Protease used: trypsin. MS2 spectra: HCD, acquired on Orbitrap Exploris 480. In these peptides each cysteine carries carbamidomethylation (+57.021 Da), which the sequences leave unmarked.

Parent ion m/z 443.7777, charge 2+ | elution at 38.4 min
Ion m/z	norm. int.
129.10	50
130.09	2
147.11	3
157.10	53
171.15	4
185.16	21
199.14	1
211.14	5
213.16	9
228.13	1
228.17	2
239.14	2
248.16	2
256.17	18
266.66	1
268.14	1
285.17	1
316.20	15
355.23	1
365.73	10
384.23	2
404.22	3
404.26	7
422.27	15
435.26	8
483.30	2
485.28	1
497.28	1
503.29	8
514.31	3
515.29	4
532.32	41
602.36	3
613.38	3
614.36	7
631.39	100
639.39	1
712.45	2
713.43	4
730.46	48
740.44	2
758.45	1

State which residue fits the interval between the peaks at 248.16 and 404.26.
For a gap of 156.10, the match is arginine (R), with residue mass 156.10.

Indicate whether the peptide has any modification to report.
Modified: yes (carbamylation on the N-terminus).

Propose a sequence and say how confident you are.
(+43.01)-LVVQRTK, 0.85

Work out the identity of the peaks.
129.10 a1, 130.09 y1-NH3, 147.11 y1, 157.10 b1, 171.15 internal-VV-CO, 199.14 internal-VV, 228.13 internal-VQ, 228.17 a2, 248.16 y2, 256.17 b2, 266.66 y4 2+, 285.17 internal-QR, 316.20 y5 2+, 355.23 b3, 365.73 y6 2+, 384.23 internal-VQR, 404.26 y3, 435.26 precursor-NH3 2+, 483.30 internal-VVQR, 485.28 internal-VQRT, 514.31 y4-H2O, 515.29 y4-NH3, 532.32 y4, 613.38 y5-H2O, 614.36 y5-NH3, 631.39 y5, 639.39 b5, 712.45 y6-H2O, 713.43 y6-NH3, 730.46 y6, 740.44 b6

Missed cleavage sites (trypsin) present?
Uncut after R5; total 1.

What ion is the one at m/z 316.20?
m/z 316.20 is y5 2+: the last 5 residues (VQRTK), charge 2+.